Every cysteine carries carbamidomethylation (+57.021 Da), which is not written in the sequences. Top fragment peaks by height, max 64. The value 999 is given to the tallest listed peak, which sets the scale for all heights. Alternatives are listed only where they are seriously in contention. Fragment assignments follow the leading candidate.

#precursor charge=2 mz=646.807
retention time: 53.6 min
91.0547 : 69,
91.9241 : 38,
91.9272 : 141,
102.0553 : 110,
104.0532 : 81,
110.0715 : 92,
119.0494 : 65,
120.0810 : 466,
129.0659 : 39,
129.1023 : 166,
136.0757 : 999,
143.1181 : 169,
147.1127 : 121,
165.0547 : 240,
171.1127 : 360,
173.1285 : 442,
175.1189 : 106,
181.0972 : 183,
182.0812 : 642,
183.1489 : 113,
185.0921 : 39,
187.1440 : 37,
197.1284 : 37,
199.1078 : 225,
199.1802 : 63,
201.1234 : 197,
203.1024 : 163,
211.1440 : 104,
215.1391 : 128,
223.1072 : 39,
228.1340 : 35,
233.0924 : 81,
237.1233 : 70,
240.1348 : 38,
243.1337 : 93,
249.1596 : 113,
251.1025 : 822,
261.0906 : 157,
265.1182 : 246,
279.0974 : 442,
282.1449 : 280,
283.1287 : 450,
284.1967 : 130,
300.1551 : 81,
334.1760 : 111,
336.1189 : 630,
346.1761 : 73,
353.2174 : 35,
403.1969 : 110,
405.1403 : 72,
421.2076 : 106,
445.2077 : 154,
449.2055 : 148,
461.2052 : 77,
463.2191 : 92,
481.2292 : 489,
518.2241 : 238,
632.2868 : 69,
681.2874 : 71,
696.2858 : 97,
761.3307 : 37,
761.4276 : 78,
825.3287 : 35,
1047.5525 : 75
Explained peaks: 136.0757 -> Y immonium; 143.1181 -> internal GI-CO; 171.1127 -> internal GI; 173.1285 -> internal SI-CO; 181.0972 -> internal PT-H2O; 182.0812 -> y1; 183.1489 -> internal IP-CO; 185.0921 -> internal TT-H2O; 199.1078 -> internal PT; 201.1234 -> internal SI; 203.1024 -> internal TT; 211.1440 -> internal IP; 251.1025 -> a2; 265.1182 -> y2-H2O; 279.0974 -> b2; 282.1449 -> internal PTT-H2O; 283.1287 -> y2; 300.1551 -> internal PTT; 334.1760 -> internal YGI; 336.1189 -> b3; 421.2076 -> a4; 449.2055 -> b4; 463.2191 -> y4-H2O; 481.2292 -> y4; 681.2874 -> b6-H2O
ID: DYGIYSIPTTY
Est. probability: 0.99
Not ruled out: none
Modified residues: none
Elemental formula: C61H85N11O20
Calculated mass: 1291.5972 Da
Share of listed intensity explained: 66%
Backbone bonds with an ion: 6 of 10
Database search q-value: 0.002
Protein: Alkyl hydroperoxide reductase/ Thiol specific antioxidant/ Mal allergen (Cthe_1947, A3DGT6)
Location: 159-169
Order not fixed by the main ion series: D1-Y2, Y5-I7, P8-T9

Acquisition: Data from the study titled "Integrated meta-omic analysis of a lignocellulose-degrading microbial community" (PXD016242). Recorded for this sample: organism: SEM1b microbial consortium (Ruminiclostridium thermocellum, Coprothermobacter proteolyticus, Methanothermobacter thermautotrophicus and others); material: cells from culture; medium: spruce cellulose medium; time: 13 h. The sample was digested using trypsin. Instrument used: Q Exactive. Fragmentation used: HCD.